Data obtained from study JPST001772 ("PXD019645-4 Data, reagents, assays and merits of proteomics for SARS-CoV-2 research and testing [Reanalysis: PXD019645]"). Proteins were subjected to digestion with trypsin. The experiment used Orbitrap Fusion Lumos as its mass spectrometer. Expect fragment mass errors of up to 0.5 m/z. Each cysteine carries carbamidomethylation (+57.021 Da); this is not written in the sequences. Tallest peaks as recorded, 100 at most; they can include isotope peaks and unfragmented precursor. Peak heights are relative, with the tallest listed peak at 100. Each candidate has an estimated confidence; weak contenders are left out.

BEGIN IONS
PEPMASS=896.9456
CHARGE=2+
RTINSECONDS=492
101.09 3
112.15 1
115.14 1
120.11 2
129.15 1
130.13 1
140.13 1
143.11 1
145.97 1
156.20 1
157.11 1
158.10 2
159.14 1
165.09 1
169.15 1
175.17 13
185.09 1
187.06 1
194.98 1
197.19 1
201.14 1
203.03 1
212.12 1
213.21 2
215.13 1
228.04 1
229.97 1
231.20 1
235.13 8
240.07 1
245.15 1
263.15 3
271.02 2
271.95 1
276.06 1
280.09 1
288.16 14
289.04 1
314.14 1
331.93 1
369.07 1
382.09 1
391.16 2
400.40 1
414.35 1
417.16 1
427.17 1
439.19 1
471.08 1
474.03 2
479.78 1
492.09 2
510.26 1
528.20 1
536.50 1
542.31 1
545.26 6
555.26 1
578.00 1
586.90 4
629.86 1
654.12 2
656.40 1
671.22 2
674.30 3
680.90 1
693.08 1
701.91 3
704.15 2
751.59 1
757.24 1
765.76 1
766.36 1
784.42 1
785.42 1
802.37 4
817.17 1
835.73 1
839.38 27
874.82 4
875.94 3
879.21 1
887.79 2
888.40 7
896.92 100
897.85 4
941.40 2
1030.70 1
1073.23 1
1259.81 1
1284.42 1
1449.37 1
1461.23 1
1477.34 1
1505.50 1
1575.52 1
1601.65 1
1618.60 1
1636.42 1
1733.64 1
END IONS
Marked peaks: 839.38 (y(13)++) | 288.16 (y(2)+) | 175.17 (y(1)+) | 235.13 (a(2)+) | 545.26 (y(4)+) | 586.90 (y(9)++) | 802.37 (y(6)+) | 674.30 (y(5)+) | 701.91 (y(11)++) | 263.15 (b(2)+) | 941.40 (y(7)-NH3+) | 391.16 (b(3)+) | 492.09 (b(4)+) | 158.10 (y(1)-NH3+) | 120.11 (imm F) | 417.16 (y(3)+) | 528.20 (y(4)-NH3+) | 784.42 (y(6)-H2O+) | 656.40 (y(5)-H2O+) | 1618.60 (b(13)+) | 479.78 (y(7)++)
Proposed sequence: DFQTETIRQEQELR, probability 0.99
Mods: none; Molecular formula: C75H121N23O28; Share of listed intensity explained: 36%; Cleavages seen: 12 of 13; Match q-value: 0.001